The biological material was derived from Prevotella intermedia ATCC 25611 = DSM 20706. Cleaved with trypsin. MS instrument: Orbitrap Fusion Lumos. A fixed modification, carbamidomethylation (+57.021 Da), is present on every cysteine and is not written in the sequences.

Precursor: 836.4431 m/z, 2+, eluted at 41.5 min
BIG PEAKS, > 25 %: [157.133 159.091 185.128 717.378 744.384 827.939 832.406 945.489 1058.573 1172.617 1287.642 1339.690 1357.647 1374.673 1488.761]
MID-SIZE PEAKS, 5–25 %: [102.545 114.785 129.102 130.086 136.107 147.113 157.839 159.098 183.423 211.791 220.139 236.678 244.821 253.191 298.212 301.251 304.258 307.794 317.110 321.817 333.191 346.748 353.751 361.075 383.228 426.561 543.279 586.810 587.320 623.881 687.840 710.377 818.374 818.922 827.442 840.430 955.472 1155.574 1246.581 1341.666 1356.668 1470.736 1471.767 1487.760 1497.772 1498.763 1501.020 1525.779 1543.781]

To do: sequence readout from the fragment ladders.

The neutral mass is 1670.872 Da for the 2+ precursor at m/z 836.4431.

Starting from water plus a proton (19.018), the y series reads from the C-terminus:
y1 147.113: +128.095 = K
y2 333.191: +186.078 = W
y? 717.378: +384.187 = an unresolved gap
y? 832.406: +115.028 = D
y? 945.489: +113.083 = L/I
y? 1058.573: +113.084 = L/I
y? 1172.617: +114.044 = N
y? 1287.642: +115.025 = D
y? 1374.673: +87.031 = S
y? 1487.760: +113.087 = L/I
What remains between the final y ion and the whole peptide (MH+)? 184.12 = a gap, perhaps A + L/I

b series | from N-terminus | start H+ (1.007):
b2 185.128: +184.121 = a gap, perhaps A + L/I
b3 298.212: +113.084 = L/I
b? 1339.690: +1041.478 = an unresolved gap
b? 1525.779: +186.089 = W
From the final b ion to the full peptide (MH+, water subtracted): 128.09 = K

Reading, N- to C-terminus: [184.121]LSDNLLD[384.187]WK (unresolved stretches are given as masses). L = Leu or Ile.

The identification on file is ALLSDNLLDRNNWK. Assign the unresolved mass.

- AL: calculated 184.121, observed 184.121
- RNN: calculated 384.187, observed 384.187
Its calculated mass is 1670.874 Da, and the precursor gives 1670.872.

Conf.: 99%
Assignments: [(147.113, "y1"), (333.191, "y2"), (717.378, "y5"), (832.406, "y6"), (945.489, "y7"), (1058.573, "y8"), (1172.617, "y9"), (586.810, "y9²⁺"), (1287.642, "y10"), (1374.673, "y11"), (687.840, "y11²⁺"), (1487.760, "y12"), (744.384, "y12²⁺"), (185.128, "b2"), (298.212, "b3"), (1339.690, "b12"), (1525.779, "b13"), (129.102, "y1-H2O"), (130.086, "y1-NH3"), (1356.668, "y11-H2O"), (1357.647, "y11-NH3"), (1470.736, "y12-NH3"), (710.377, "b7-NH3"), (157.133, "a2"), (1497.772, "a13"), (827.442, "parent-H2O²⁺"), (317.110, "SDN internal"), (159.091, "imm W"), (827.939, "parent-H2O²⁺ iso1"), (1488.761, "y12 iso1"), (1498.763, "a13 iso1")]